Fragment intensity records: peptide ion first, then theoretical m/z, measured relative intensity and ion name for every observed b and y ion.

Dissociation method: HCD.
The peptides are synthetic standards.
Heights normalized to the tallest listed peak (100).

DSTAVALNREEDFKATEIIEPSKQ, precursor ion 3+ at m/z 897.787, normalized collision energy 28
147.076(34) y1, 203.066(5) b2, 275.171(25) y2, 304.114(10) b3, 362.203(7) y3, 375.151(31) b4, 459.256(100) y4, 474.219(20) b5
545.257(10) b6, 588.299(21) y5, 622.348(9) y11^2, 651.302(4) b12^2, 658.341(5) b7, 695.882(35) y12^2, 701.383(16) y6, 724.836(4) b13^2
788.884(4) b14^2, 814.467(18) y7, 824.402(35) b15^2, 874.926(11) b16^2, 928.485(6) b9, 939.447(22) b17^2, 943.509(12) y8, 995.989(16) b18^2
1017.511(11) y17^2, 1044.557(24) y9, 1052.531(15) b19^2, 1057.527(5) b10, 1074.053(10) y18^2, 1109.571(39) y19^2, 1115.594(30) y10, 1117.053(41) b20^2
1159.105(16) y20^2, 1165.579(3) b21^2, 1186.570(11) b11, 1194.624(11) y21^2, 1209.095(8) b22^2, 1243.689(4) y11, 1245.148(4) y22^2, 1273.143(11) b23^2
1301.597(27) b12, 1390.758(3) y12, 1448.665(15) b13

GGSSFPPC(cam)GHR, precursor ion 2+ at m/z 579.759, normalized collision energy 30
175.119(8) y1, 202.082(4) b3, 289.114(3) b4, 313.645(6) y5^2, 362.171(53) y6^2, 369.199(1) y3, 435.706(5) y7^2, 436.183(3) b5
529.230(1) y4, 626.283(23) y5, 723.336(100) y6, 870.404(10) y7, 957.436(2) y8

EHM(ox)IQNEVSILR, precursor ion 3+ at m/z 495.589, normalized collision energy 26
175.119(4) y1, 201.147(1) y3^2, 244.663(2) y4^2, 264.118(1) b4^2, 267.109(2) b2, 288.203(8) y2, 294.197(3) y5^2, 328.147(3) b5^2
385.169(6) b6^2, 401.287(9) y3, 414.144(5) b3, 415.740(1) y7^2, 449.690(17) b7^2, 479.769(1) y8^2, 488.319(100) y4, 499.224(2) b8^2
527.228(8) b4, 542.740(1) b9^2, 587.388(46) y5, 655.287(10) b5, 716.430(7) y6, 769.330(9) b6, 830.473(11) y7, 898.372(18) b7
997.441(1) b8

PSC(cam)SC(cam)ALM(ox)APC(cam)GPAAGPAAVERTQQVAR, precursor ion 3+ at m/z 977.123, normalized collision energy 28
175.119(5) y1, 185.092(3) b2, 246.156(1) y2, 345.123(4) b3, 429.749(2) y7^2, 432.155(4) b4, 543.804(2) y9^2, 592.185(4) b5
663.223(7) b6, 663.368(2) y12^2, 691.879(7) y13^2, 727.397(4) y14^2, 776.307(6) b7, 811.442(6) y16^2, 839.953(7) y17^2, 858.490(1) y7
919.968(5) y18^2, 923.342(3) b8, 968.495(100) y19^2, 994.379(6) b9, 1004.013(45) y20^2, 1077.531(22) y21^2, 1134.073(14) y22^2, 1169.591(11) y23^2
1249.607(4) y24^2, 1293.123(6) y25^2, 1342.606(2) b26^2, 1373.138(3) y26^2, 1416.654(1) y27^2